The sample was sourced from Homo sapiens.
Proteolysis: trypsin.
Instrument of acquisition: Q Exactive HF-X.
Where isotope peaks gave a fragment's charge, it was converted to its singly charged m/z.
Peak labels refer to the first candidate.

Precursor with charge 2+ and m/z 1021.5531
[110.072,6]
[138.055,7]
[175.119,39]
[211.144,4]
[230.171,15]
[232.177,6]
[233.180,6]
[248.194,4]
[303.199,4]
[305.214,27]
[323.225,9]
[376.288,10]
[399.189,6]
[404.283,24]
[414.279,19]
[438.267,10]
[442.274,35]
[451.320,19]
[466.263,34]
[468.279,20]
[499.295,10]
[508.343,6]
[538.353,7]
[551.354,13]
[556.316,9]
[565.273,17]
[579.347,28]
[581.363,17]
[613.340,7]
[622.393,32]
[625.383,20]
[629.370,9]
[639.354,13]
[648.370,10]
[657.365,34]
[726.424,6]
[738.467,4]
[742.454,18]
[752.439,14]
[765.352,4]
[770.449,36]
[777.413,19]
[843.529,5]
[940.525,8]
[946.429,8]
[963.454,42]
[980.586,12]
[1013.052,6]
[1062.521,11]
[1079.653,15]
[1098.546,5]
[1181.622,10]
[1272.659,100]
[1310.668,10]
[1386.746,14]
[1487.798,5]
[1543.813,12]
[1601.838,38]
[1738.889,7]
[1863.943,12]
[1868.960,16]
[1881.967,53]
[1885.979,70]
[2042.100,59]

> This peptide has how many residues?
Number of residues: 16.

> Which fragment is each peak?
175.119 [y1+ +R] | 565.273 [y4+ +FQD] | 765.352 [y6+ +AE] | 963.454 [y8+ +PT] | 1062.521 [y9+ +V] | 1272.659 [y11+ +PI] | 1543.813 [y14+ +GTI] | 442.274 [b1+ +[TMTpro]-H] | 499.295 [b2+ +G] | 556.316 [b3+ +G] | 657.365 [b4+ +T] | 770.449 [b5+ +I] | 980.586 [b7+ +PI] | 1079.653 [b8+ +V] | 946.429 [y8-NH3+] | 639.354 [b4-H2O+] | 752.439 [b5-H2O+] | 414.279 [a1+] | 629.370 [a4+] | 742.454 [a5+] | 2042.100 [prec+] | 399.189 [int. PTAE] | 579.347 [int. PIVPTA] | 110.072 [imm H] | 305.214 [cleaved tag]

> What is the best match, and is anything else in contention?
[TMTpro]-HGGTIPIVPTAEFQDR
Confidence: secure

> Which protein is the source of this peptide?
Glutamate dehydrogenase 1, mitochondrial (GLUD1, P00367), residues 481 to 496.

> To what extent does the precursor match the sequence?
Error 0.0 ppm vs. calculated m/z 1021.5531.

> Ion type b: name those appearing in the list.
b1, b2, b3, b4, b5, b7 and b8.